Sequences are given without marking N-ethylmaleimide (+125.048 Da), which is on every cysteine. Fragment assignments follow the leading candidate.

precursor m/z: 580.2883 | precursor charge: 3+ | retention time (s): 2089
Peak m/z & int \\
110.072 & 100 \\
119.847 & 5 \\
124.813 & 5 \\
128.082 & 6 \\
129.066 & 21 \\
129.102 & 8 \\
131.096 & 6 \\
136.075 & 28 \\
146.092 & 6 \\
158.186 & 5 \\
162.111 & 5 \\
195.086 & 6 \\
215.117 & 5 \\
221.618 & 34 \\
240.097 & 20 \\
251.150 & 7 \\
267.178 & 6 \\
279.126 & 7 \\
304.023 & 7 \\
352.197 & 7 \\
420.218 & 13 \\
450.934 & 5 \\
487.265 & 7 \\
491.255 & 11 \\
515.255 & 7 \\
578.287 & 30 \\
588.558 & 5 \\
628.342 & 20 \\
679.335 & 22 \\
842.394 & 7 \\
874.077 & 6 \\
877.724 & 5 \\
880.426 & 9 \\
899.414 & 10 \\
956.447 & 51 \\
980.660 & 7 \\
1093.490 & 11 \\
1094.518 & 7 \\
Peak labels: 110.072: imm. H | 136.075: imm. Y | 195.086: HG internal | 215.117: y2-NH3 | 240.097: b2-NH3 | 251.150: IH internal | 352.197: b3-H2O | 420.218: y4 | 491.255: y5 | 515.255: b4-H2O | 578.287: y6 | 628.342: b5-H2O | 679.335: y7 | 842.394: y8 | 880.426: b8-NH3 | 899.414: y9 | 956.447: y10 | 1093.490: y11
Peptide: QQLYIHGGYTSATSGR
Confidence: very high
Next best: none
PTMs: none | Calculated monoisotopic mass: 1737.8434 Da | Intensity explained: 69% | Backbone bonds with an ion: 8 of 15 | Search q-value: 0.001 | Protein match: Betaine aldehyde dehydrogenase (betB, Q7AH91) | Location: 7-22 | Peptide ends: one end was not made by the enzyme

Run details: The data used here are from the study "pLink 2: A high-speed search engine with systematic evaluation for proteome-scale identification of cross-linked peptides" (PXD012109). The sample under study is from Escherichia coli. Sample conditions: material: periplasmic proteins; medium: M9 medium; mixed: unlabeled and 15N-labeled cells; fraction: 7. Proteolytic enzyme: trypsin. Mass spectrometer Q Exactive, fragmentation HCD.